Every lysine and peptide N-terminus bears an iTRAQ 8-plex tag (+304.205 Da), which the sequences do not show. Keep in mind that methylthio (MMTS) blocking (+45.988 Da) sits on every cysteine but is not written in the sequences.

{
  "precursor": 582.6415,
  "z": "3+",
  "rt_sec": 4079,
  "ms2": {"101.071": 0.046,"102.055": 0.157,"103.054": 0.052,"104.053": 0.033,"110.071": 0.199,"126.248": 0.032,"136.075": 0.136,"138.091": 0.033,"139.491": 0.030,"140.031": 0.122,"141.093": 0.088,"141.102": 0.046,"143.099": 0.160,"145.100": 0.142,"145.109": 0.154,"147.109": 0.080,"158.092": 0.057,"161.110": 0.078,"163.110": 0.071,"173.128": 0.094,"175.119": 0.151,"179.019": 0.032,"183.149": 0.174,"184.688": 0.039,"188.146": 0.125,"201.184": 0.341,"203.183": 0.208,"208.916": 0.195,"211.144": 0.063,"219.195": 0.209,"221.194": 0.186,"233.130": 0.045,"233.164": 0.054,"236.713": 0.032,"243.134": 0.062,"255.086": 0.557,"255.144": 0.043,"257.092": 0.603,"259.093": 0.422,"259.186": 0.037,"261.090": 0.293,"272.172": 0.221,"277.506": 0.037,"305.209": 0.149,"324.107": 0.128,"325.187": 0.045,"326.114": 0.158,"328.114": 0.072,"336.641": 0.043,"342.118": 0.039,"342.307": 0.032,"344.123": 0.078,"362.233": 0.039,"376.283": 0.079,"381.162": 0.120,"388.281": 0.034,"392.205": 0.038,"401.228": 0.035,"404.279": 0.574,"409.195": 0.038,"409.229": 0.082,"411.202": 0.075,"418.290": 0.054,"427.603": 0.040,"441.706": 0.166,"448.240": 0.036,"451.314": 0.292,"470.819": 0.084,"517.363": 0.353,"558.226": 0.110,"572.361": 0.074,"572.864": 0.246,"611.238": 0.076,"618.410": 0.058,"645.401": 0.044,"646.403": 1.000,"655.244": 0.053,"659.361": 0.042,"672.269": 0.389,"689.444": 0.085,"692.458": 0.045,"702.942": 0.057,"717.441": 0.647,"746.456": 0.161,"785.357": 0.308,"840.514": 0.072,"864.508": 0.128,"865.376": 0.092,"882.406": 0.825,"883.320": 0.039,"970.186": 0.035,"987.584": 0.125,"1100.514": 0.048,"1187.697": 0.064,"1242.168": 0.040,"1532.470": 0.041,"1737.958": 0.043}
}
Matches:
1) VLEAFPLNCHPR, 0.99
Chemical formula: C71[13C]7H124N21[15N]O19S2
Calculated mass: 1744.9060 Da
Error: -1.9 ppm
Share of listed intensity explained: 46%
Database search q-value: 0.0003
Residues the ladder does not order: none
Fragment matches:
102.055  immonium E
110.071  immonium H
158.092  y1-NH3
175.119  y1
183.149  PL-CO internal
211.144  PL internal
243.134  LE internal
255.144  y2-NH3
272.172  y2
325.187  PLN internal
336.641  y5++
376.283  a1
392.205  y3-NH3
404.279  b1
409.229  y3
441.706  y7++
517.363  b2
558.226  y4
611.238  PLNCH internal
618.410  a3
646.403  b3
655.244  y5-NH3
672.269  y5
689.444  a4
717.441  b4
785.357  y6
864.508  b5
865.376  y7-NH3
882.406  y7
1100.514  y9

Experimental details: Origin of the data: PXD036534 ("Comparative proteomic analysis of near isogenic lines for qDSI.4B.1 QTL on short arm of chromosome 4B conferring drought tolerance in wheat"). The sample originates from Triticum aestivum. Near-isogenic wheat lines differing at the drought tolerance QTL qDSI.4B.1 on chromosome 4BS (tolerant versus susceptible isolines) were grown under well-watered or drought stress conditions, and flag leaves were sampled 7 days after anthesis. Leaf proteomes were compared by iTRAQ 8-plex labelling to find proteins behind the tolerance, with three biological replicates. The sample: strain: near-isogenic line pair qDSI.4B.1-8; material: flag leaf; time: 7 days after anthesis; fraction: 8. The proteins were cleaved with trypsin. The mass spectrometer used for acquisition was Q Exactive HF.